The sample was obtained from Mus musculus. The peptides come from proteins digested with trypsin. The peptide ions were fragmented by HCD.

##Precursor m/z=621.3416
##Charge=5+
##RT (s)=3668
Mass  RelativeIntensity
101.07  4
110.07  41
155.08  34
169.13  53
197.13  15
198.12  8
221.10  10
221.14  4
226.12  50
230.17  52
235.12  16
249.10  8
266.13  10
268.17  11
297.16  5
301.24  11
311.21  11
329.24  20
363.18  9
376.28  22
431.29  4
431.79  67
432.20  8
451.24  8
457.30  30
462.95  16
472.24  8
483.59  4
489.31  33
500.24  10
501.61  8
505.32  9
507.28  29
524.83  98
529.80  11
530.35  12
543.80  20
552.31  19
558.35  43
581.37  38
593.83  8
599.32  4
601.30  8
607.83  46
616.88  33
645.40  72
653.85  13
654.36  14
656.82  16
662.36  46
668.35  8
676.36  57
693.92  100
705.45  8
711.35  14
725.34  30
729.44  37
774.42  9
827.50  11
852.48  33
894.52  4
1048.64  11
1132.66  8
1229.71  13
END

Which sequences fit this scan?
{"[TMT6plex]-VQTPQS[Phospho]PHQHPVAPGAIADK[TMT6plex]EK[TMT6plex]": "very high, 98%"}

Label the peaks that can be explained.
101.07 [Q immonium] | 110.07 [H immonium] | 155.08 [internal-PG] | 169.13 [internal-PV-CO] | 197.13 [internal-PV] | 198.12 [internal-PQ-CO] | 226.12 [internal-PQ] | 230.17 [tag ion] | 235.12 [internal-PH] | 266.13 [internal-HQ] | 268.17 [internal-PVA] | 297.16 [internal-APGA] | 301.24 [a(1)] | 329.24 [b(1)] | 363.18 [internal-PHQ] | 376.28 [y(1)] | 431.79 [y(3)^2+] | 457.30 [b(2)] | 462.95 [y(9)^3+] | 489.31 [y(4)^2+] | 500.24 [internal-PHQH] | 505.32 [y(2)] | 524.83 [y(5)^2+] | 530.35 [a(3)] | 543.80 [b(8)-H3PO4^2+] | 558.35 [b(3)] | 581.37 [y(6)^2+] | 607.83 [b(9)-H3PO4^2+] | 616.88 [y(7)^2+] | 645.40 [y(8)^2+] | 656.82 [b(9)^2+] | 676.36 [b(10)-H3PO4^2+] | 693.92 [y(9)^2+] | 725.34 [b(10)^2+] | 729.44 [y(10)^2+] | 774.42 [b(12)-H3PO4^2+] | 827.50 [y(12)^2+] | 852.48 [b(6)-H3PO4] | 1048.64 [y(5)]

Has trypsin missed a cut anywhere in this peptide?
Missed cleavages: 1; C-terminal to K20.

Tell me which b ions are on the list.
b1, b2, b3, b9 and b10.

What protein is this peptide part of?
IQ motif and SEC7 domain-containing protein 3 (Iqsec3, Q3TES0), residues 127 to 148.

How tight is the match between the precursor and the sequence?
The calculated m/z equals 621.3399; accordingly, the error equals +2.7 ppm.